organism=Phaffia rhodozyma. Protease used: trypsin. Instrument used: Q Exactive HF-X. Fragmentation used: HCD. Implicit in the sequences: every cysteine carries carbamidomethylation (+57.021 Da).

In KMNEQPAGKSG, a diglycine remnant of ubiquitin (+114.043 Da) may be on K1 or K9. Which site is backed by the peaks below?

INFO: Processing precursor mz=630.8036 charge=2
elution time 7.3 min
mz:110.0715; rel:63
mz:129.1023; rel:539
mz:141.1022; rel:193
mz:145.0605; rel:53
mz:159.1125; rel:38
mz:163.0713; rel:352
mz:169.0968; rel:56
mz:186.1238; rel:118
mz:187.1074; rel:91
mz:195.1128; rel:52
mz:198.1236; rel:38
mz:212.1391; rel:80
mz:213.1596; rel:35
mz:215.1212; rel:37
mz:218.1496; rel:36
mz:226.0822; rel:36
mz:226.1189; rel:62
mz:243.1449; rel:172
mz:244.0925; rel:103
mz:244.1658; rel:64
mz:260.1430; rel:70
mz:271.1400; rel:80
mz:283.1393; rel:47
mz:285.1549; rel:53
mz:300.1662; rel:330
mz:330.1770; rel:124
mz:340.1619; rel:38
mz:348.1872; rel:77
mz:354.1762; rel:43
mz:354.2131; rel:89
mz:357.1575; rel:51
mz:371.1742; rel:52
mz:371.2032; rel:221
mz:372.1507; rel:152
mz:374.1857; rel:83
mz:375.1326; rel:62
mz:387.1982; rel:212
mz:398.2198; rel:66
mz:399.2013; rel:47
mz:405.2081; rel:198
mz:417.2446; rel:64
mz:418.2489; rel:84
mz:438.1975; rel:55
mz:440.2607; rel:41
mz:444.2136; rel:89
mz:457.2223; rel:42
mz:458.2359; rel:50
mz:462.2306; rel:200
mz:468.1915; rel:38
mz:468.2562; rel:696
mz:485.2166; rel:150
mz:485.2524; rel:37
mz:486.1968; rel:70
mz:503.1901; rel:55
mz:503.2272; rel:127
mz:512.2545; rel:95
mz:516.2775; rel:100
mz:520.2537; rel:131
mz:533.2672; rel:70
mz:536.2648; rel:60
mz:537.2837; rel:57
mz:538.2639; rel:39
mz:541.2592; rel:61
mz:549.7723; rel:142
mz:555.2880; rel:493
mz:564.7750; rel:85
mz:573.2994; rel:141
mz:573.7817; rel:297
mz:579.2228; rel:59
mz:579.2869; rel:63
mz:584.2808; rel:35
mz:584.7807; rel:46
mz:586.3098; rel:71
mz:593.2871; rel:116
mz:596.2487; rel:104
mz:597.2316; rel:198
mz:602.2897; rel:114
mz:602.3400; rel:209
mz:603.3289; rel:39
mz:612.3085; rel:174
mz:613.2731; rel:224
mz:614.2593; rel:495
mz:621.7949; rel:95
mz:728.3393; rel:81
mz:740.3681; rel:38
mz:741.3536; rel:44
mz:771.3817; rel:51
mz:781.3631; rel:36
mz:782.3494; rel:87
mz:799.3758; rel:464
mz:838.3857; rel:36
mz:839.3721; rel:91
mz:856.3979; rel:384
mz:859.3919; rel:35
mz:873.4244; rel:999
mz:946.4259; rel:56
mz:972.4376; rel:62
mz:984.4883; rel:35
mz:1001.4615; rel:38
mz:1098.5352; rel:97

The evidence from y4 at 462.2306, b7 at 799.3758 and b8 at 856.3979 fits K9 and not K1. K9 bears the modification, and the peptide is KMNEQPAGK[+114.0429]SG.

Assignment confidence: very strong, 99%
Fragment assignments: 145.0605 y2-H2O, 163.0713 y2, 226.1189 PAG internal, 260.1430 b2, 354.1762 QPAG internal, 357.1575 b3-NH3, 371.2032 AGK[+114.0429] internal, 372.1507 NEQ internal, 374.1857 b3, 375.1326 MNE internal, 387.1982 y3-H2O, 405.2081 y3, 444.2136 y8++, 458.2359 AGK[+114.0429]S internal, 462.2306 y4, 468.2562 PAGK[+114.0429] internal, 485.2166 b4-H2O, 486.1968 b4-NH3, 503.1901 MNEQ internal, 503.2272 b4, 533.2672 y5, 541.2592 b9-NH3++, 549.7723 b9++, 555.2880 PAGK[+114.0429]S internal, 584.2808 b10-H2O++, 584.7807 b10-H2O++ 13C, 593.2871 b10++, 612.3085 y6-H2O, 613.2731 b5-H2O, 614.2593 b5-NH3, 621.7949 precursor-H2O++, 728.3393 b6, 740.3681 y7-H2O, 741.3536 y7-NH3, 771.3817 a7, 781.3631 b7-H2O, 782.3494 b7-NH3, 799.3758 b7, 838.3857 b8-H2O, 839.3721 b8-NH3, 856.3979 b8, 1001.4615 y9, 1098.5352 b9